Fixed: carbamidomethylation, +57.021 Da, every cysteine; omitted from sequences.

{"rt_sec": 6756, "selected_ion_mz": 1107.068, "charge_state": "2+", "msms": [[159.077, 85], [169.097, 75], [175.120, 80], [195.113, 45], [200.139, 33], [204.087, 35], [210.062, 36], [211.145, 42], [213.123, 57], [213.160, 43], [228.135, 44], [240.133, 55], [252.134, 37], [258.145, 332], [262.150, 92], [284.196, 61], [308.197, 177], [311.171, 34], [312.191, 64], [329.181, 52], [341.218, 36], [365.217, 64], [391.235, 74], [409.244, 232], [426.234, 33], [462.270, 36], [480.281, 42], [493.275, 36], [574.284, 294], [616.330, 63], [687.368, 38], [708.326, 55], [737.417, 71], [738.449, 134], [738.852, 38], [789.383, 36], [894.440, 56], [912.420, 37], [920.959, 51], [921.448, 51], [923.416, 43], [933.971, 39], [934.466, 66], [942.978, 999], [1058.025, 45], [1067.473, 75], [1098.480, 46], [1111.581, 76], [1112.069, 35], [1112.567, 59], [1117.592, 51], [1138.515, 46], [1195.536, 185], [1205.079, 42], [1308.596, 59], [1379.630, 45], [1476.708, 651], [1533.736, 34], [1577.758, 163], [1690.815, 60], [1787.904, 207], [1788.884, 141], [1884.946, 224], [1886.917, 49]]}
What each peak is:
* 175.120 = y1
* 262.150 = y2
* 708.326 = y6
* 923.416 = y8
* 1067.473 = y10
* 1138.515 = y11
* 1195.536 = y12
* 1308.596 = y13
* 1379.630 = y14
* 1476.708 = y15
* 738.852 = y15 2+
* 1577.758 = y16
* 789.383 = y16 2+
* 1690.815 = y17
* 1787.904 = y18
* 894.440 = y18 2+
* 1884.946 = y19
* 942.978 = y19 2+
* 159.077 = b2
* 258.145 = b3
* 329.181 = b4
* 426.234 = b5
* 737.417 = b8
* 933.971 = y19-H2O 2+
* 934.466 = y19-NH3 2+
* 240.133 = b3-H2O
* 311.171 = b4-H2O
* 169.097 = internal-AP
* 195.113 = internal-PP
* 211.145 = internal-PI
* 308.197 = internal-PPI
* 312.191 = internal-PIT
* 365.217 = internal-VAPP
* 409.244 = internal-PPIT
* 480.281 = internal-PITPA
Rank 1: SAVAPPITPALGAGSTNGPYESR
P(correct): 0.99
Alternatives: none in contention
Chemical formula: C96H153N27O33
Monoisotopic mass: 2212.1124 Da
Matched intensity: 72%
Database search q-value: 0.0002
Order taken from the database: S1-A2, G14-S15, T16-N17, G18-E21

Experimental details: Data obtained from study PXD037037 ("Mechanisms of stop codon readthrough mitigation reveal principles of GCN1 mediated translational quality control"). Organisms in this study: Caenorhabditis elegans and Homo sapiens. The protease used was trypsin. Measured on Q Exactive HF (HCD).